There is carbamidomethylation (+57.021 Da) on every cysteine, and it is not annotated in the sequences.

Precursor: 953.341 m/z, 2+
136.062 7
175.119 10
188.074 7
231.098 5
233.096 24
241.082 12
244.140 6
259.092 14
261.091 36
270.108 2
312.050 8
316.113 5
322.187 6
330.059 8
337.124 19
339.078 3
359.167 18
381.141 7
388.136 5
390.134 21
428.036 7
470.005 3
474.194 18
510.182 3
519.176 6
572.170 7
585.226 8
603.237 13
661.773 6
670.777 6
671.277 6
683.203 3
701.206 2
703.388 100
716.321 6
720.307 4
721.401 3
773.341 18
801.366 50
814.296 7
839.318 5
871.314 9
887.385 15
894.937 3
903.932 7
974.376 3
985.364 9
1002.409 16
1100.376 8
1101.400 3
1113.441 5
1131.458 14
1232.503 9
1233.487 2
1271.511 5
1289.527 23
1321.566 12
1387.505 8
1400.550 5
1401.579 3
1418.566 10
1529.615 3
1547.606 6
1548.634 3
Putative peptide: MEEEGTEDNGLEDDS[Phospho]R [confident, 99%]
PTMs: phosphorylation on S15 | Calculated mass: 1904.6619 Da | Cleavages seen: 10 of 15 | Stretches of unproven order: M1-E2, G5-E7, D13-S15
Peaks accounted for: {"175.12": "y_1+", "231.10": "int. TE", "233.10": "a_2+", "241.08": "int. EE-H2O", "244.14": "y_2-H3PO4+", "259.09": "int. EE", "261.09": "b_2+", "316.11": "int. EEG", "359.17": "y_3-H3PO4+", "388.14": "int. EEE", "390.13": "b_3+", "474.19": "y_4-H3PO4+", "519.18": "b_4+", "572.17": "y_4+", "603.24": "y_5-H3PO4+", "683.20": "y_5-H2O+", "701.21": "y_5+", "716.32": "y_6-H3PO4+", "773.34": "y_7-H3PO4+", "814.30": "y_6+", "871.31": "y_7+", "887.39": "y_8-H3PO4+", "985.36": "y_8+", "1002.41": "y_9-H3PO4+", "1100.38": "y_9+", "1131.46": "y_10-H3PO4+", "1232.50": "y_11-H3PO4+", "1289.53": "y_12-H3PO4+", "1387.51": "y_12+", "1418.57": "y_13-H3PO4+", "1547.61": "y_14-H3PO4+"}

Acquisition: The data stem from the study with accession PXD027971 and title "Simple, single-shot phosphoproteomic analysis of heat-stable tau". Species listed for the study: Macaca mulatta and Rattus norvegicus. Recorded for this sample: material: dorsolateral prefrontal cortex; time: 25.3 years of age; age group: aged; extract: heat-stable fraction, TiO2 phosphopeptide enrichment. Proteins were proteolysed with trypsin. MS/MS acquired on Q Exactive.